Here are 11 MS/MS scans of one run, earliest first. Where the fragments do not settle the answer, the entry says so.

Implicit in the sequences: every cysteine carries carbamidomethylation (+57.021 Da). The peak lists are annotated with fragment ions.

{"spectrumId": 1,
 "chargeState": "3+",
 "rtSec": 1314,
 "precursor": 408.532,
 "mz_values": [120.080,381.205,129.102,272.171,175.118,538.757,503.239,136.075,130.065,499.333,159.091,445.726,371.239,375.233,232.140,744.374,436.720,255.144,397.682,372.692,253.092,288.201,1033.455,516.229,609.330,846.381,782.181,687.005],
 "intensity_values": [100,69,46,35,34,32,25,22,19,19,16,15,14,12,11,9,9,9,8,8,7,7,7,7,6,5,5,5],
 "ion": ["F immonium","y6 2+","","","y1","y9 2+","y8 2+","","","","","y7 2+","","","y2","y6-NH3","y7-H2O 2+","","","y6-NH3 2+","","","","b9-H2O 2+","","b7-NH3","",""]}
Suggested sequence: FADEPRFEGR, probability 0.99
Chemical formula: C54H78N16O17
Backbone bonds with an ion: 6 of 9
Taxon: Mycolicibacterium smegmatis

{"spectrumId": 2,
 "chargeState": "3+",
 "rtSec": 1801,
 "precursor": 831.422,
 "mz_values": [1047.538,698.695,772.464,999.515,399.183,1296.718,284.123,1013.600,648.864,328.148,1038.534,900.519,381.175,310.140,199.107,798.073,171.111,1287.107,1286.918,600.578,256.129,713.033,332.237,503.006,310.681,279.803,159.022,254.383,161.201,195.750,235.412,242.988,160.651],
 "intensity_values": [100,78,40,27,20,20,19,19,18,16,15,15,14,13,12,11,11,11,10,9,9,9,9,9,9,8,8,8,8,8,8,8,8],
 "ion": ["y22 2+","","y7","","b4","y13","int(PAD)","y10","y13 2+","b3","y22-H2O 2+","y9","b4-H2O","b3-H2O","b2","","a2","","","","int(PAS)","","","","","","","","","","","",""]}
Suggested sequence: TPEAPPASASSEAPADLGAPAKTSLR, probability 0.90
Chemical formula: C106H174N30O39
Backbone bonds with an ion: 7 of 25

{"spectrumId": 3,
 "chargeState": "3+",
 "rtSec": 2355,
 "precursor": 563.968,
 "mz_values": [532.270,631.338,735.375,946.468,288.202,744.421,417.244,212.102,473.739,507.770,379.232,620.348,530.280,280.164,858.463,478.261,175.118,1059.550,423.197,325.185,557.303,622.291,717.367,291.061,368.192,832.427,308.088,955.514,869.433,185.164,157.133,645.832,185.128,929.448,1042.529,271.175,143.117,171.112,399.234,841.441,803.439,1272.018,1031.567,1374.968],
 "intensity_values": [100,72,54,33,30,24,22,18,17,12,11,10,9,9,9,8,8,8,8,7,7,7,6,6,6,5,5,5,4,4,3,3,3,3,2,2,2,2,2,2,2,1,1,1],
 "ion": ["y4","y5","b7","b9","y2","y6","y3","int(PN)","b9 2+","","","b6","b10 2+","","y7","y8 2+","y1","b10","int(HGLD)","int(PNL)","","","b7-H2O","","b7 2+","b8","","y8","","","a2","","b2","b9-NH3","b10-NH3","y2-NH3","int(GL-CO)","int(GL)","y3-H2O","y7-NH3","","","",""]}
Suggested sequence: LAQHGLDPNLVDEIR, probability 0.99
Chemical formula: C73H120N22O24
Backbone bonds with an ion: 10 of 14
Taxon: Mycolicibacterium smegmatis

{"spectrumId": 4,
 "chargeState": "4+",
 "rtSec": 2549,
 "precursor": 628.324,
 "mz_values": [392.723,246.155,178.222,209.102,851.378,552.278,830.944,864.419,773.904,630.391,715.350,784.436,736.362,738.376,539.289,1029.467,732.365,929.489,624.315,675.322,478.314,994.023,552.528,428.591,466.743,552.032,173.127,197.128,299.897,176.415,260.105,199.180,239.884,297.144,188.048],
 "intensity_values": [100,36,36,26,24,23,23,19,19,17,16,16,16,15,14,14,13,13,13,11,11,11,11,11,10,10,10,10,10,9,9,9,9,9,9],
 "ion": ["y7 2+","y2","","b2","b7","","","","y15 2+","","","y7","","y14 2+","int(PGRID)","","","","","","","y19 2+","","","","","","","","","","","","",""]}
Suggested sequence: HAEWPMVLAASPHIADPGRIDAR, probability 0.90
Chemical formula: C111H172N34O31S
Backbone bonds with an ion: 7 of 22
Taxon: Mycolicibacterium smegmatis

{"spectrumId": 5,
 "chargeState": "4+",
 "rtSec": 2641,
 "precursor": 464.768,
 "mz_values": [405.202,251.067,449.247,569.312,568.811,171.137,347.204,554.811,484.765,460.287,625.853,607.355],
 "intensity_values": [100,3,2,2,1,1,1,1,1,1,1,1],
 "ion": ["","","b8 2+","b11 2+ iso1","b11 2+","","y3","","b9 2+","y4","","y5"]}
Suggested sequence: RLRADGIDAPALFLTAR, probability 0.90
Chemical formula: C82H138N26O23
Backbone bonds with an ion: 6 of 16
Taxon: Mycolicibacterium smegmatis

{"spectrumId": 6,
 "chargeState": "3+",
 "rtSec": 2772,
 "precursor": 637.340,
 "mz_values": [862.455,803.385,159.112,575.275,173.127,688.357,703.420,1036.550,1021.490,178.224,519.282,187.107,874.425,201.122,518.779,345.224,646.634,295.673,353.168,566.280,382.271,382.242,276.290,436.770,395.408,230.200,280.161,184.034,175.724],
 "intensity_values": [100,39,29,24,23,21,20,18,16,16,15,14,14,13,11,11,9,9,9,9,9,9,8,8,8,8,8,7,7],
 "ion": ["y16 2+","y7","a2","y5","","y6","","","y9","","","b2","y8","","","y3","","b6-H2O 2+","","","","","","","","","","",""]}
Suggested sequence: SVPARPAPLFADIDDVAR, probability 0.90
Chemical formula: C85H136N24O26
Backbone bonds with an ion: 7 of 17
Taxon: Mycolicibacterium smegmatis

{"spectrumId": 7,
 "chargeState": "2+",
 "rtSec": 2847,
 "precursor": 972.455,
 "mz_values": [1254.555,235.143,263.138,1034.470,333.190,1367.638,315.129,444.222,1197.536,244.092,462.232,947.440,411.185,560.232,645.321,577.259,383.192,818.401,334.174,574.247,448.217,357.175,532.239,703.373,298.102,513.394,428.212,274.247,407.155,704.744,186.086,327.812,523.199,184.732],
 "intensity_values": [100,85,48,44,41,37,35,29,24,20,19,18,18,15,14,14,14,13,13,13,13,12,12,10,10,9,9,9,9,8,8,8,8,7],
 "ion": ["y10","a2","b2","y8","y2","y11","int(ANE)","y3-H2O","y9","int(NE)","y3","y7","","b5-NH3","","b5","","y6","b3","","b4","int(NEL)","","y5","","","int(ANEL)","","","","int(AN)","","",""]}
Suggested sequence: YVANELGYSEDQIEWK, probability 0.99
Chemical formula: C88H126N20O30
Backbone bonds with an ion: 12 of 15
Taxon: Mycolicibacterium smegmatis

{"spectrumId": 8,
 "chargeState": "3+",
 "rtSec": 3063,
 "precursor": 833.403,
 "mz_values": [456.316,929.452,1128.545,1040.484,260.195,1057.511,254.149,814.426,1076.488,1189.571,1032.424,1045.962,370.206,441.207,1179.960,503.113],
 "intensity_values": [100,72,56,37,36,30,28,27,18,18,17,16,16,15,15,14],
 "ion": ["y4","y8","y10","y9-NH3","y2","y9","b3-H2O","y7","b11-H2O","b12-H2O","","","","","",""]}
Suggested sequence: ATVDAYDGTVTLYAQDENDPVLK, probability 0.90
Chemical formula: C109H168N26O41
Backbone bonds with an ion: 6 of 22
Taxon: Mycolicibacterium smegmatis

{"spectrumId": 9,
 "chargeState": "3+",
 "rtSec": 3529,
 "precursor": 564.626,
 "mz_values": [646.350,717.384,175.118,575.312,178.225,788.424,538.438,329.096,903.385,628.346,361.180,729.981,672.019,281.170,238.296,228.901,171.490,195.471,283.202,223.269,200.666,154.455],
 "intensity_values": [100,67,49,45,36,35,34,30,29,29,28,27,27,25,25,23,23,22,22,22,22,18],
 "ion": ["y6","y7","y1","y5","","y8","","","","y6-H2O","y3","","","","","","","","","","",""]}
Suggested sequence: VSITDSAMVAAATLADR, probability 0.90
Chemical formula: C70H122N20O26S
Backbone bonds with an ion: 6 of 16
Taxon: Mycolicibacterium smegmatis

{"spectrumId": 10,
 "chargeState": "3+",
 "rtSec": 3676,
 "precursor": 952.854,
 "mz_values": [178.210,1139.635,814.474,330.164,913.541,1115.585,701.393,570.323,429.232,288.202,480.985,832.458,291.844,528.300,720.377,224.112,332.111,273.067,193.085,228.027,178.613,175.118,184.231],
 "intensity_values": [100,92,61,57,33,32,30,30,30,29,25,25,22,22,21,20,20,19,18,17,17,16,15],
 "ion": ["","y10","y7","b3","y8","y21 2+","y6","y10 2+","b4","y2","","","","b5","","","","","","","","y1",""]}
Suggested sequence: SELVVVGGAGHLVQLEEPEVINDALIR, probability 0.90
Chemical formula: C126H210N34O41
Backbone bonds with an ion: 10 of 26

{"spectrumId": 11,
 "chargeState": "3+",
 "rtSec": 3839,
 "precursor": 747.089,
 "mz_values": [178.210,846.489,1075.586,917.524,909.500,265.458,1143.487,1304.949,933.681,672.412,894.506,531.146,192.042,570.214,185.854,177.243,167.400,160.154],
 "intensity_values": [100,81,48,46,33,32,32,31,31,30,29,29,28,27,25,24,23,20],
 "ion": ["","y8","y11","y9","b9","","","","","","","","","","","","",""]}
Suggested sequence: IGPADKVLDLAAGTAVSTVELAK, probability 0.60; else something else, probability 0.40

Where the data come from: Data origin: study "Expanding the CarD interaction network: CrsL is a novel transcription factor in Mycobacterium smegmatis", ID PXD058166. The sample analysed here came from Mycolicibacterium smegmatis. Sample conditions: material: cells; genotype: CarD-FLAG; treatment: anhydrotetracycline induction; dose: 1 ng/mL anhydrotetracycline; time: stationary phase (24 h); medium: Middlebrook 7H9 with 0.2% glycerol and 0.05% Tween 80; extract: anti-FLAG immunoprecipitation eluate. Protease: trypsin. Precursors were fragmented using HCD; instrument: Orbitrap Fusion Lumos.